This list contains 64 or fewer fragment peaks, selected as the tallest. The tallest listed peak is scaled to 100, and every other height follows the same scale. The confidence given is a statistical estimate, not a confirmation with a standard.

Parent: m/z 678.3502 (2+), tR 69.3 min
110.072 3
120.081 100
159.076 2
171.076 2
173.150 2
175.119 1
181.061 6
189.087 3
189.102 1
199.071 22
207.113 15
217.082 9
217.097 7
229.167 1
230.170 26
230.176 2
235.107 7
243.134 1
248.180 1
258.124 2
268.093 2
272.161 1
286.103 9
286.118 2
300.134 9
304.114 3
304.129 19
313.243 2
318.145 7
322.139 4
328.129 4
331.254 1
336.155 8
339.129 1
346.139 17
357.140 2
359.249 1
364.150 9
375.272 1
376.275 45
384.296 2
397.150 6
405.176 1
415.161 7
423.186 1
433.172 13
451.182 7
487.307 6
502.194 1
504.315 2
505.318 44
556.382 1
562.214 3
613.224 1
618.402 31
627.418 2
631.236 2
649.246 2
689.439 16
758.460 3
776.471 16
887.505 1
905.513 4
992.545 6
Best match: (+42.01)-SSFSESALEK(+229.16) (confidence 0.99)
Calculated monoisotopic mass: 1354.6819 Da
Mass error: +2.9 ppm
Share of listed intensity explained: 86%
Backbone bonds with an ion: 8 of 9
Taxon: Homo sapiens
Neutral mass: 1354.686 Da
Order taken from the database: S1-S2
Fragment annotation: 120.081 Imm-F | 159.076 SA internal | 189.087 a2 | 199.071 b2-H2O | 207.113 SF-CO internal | 217.082 b2 | 217.097 SF-H2O internal | 230.170 tag ion | 235.107 SF internal | 243.134 LE internal | 272.161 SAL internal | 286.103 SES-H2O internal | 304.114 SES internal | 304.129 SFS-H2O internal | 322.139 SFS internal | 336.155 a3 | 346.139 b3-H2O | 359.249 y1-NH3 | 364.150 b3 | 376.275 y1 | 423.186 a4 | 433.172 b4-H2O | 451.182 b4 | 487.307 y2-H2O | 505.318 y2 | 562.214 b5-H2O | 618.402 y3 | 649.246 b6-H2O | 689.439 y4 | 758.460 y5-H2O | 776.471 y5 | 887.505 y6-H2O | 905.513 y6 | 992.545 y7

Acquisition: Derived from Homo sapiens. Experimental condition: run type: fraction series; material: cells; fraction: 1. Proteins were cut into peptides with trypsin. The fragmentation method was HCD, and the measurements were made on Q Exactive HF.